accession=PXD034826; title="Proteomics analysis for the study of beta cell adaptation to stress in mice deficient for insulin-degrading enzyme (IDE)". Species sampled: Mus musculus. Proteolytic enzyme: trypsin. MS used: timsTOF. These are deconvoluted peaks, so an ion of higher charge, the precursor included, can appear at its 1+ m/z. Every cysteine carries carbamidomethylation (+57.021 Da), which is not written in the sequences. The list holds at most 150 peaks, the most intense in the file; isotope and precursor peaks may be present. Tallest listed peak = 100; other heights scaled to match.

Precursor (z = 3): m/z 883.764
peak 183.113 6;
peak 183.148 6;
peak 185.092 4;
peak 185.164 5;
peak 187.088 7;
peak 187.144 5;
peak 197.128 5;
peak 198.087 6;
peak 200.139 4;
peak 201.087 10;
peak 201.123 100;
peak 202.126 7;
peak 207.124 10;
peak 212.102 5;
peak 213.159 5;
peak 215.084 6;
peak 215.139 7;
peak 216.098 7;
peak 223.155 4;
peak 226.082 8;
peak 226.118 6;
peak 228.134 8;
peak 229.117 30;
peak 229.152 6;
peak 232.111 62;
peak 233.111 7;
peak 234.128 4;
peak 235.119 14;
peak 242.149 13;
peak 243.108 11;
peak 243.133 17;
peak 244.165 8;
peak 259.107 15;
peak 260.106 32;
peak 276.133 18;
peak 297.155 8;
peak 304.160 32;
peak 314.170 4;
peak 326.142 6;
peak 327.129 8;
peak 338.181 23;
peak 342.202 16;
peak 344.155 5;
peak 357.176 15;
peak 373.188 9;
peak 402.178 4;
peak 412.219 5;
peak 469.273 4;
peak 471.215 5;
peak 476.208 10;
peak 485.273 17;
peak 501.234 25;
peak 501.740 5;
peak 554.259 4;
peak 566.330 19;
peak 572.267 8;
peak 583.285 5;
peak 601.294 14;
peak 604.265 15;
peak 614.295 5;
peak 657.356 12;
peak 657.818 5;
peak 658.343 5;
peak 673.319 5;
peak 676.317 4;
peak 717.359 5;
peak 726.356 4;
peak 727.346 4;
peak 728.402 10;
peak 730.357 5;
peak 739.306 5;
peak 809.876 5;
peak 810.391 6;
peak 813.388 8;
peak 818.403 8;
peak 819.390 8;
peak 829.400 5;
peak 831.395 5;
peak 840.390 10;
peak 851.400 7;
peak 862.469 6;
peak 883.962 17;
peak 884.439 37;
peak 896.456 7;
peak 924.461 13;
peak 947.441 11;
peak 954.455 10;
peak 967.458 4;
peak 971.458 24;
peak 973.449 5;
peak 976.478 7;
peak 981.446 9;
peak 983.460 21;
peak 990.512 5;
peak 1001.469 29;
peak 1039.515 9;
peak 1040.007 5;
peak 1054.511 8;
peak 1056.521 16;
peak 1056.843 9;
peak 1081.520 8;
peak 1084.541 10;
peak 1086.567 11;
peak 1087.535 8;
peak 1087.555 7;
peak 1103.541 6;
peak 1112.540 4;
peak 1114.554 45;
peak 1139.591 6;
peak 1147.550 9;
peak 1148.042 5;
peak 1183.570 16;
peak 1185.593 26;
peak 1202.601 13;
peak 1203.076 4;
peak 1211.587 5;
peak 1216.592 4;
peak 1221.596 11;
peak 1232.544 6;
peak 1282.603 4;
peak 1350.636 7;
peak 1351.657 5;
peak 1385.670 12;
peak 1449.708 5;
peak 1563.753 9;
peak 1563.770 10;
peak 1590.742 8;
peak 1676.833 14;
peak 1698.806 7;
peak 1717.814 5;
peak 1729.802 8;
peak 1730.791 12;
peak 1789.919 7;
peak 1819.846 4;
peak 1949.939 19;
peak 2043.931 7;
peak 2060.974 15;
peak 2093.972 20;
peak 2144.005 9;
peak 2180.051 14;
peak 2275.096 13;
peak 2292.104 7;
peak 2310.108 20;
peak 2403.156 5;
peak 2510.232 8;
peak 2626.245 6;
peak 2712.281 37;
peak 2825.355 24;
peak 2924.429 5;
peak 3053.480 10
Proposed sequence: DIQNTQCLLNVEHLSASCPHVTL
Estimated probability: 99%
Modifications: only the fixed ones
Formula: C111H181N33O38S2
Theoretical neutral mass: 2648.2687 Da
Share of listed intensity explained: 26%
Precursor neutral mass: 2648.270 Da
Order taken from the database: D1-I2, S15-A16, H20-L23
Marked peaks:
469.273,y4
566.330,y5
726.356,y6
813.388,y7
971.458,y9
1084.541,y10
1221.596,y11
1350.636,y12
1449.708,y13
1563.753,y14
1676.833,y15
1789.919,y16
1949.939,y17
1039.515,y18++
229.117,b2
357.176,b3
471.215,b4
572.267,b5
973.449,b8
215.139,y2-H2O
2060.974,y18-NH3
1081.520,y19-NH3++
2275.096,y20-H2O
2403.156,y21-H2O
554.259,b5-H2O
1282.603,b11-NH3
831.395,b14-NH3++
1819.846,b16-NH3
201.123,a2
326.142,int. QNT-H2O
338.181,int. HLS
344.155,int. QNT
402.178,int. QCL
202.126,a2 M+1
1040.007,y18++ M+1